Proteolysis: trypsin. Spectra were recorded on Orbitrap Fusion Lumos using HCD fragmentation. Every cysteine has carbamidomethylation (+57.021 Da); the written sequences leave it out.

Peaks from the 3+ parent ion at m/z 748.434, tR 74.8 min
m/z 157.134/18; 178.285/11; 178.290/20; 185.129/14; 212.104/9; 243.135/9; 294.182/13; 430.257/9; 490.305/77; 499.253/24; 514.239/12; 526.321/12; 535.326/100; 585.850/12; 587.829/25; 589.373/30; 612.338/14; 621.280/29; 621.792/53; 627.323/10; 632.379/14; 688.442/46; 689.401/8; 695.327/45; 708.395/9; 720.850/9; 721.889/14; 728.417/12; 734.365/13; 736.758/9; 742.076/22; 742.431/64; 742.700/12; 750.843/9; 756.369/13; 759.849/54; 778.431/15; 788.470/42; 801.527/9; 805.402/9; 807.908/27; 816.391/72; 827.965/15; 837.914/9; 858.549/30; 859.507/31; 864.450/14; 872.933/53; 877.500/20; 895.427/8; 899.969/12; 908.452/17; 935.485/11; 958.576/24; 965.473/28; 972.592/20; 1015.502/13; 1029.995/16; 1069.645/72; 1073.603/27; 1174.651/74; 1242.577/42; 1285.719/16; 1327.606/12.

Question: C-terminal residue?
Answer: Lysine, K.

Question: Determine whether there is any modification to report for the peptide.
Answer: The answer is no.

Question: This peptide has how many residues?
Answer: The peptide has 21 residues.

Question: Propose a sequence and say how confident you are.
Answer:
  KYINIGVAVDTPNGLVVPVFK	0.99

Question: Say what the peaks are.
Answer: 535.326 is y10^2+, 490.305 is y4, 1174.651 is b11, 1069.645 is y10, 742.431 is prec-H2O^3+, 688.442 is y6, 788.470 is b7, 859.507 is b8, 589.373 is y5, 858.549 is y8, 1073.603 is b10, 587.829 is b11^2+, 958.576 is b9, 972.592 is y9, 877.500 is b17^2+, 1285.719 is y12, 778.431 is b15^2+, 827.965 is b16^2+, 721.889 is b14^2+, 632.379 is b5, 294.182 is y2, 585.850 is y11^2+, 728.417 is y14^2+, 430.257 is b8^2+, 212.104 is int PN, 801.527 is y7, 689.401 is b6
Likely interfering peptide: ALENALLEFPGCAMVISHDR, 3+, precursor 748.37. Ions: 185.129 is b2, 499.253 is b5, 514.239 is y4, 612.338 is b6, 627.323 is y5, 1242.577 is y11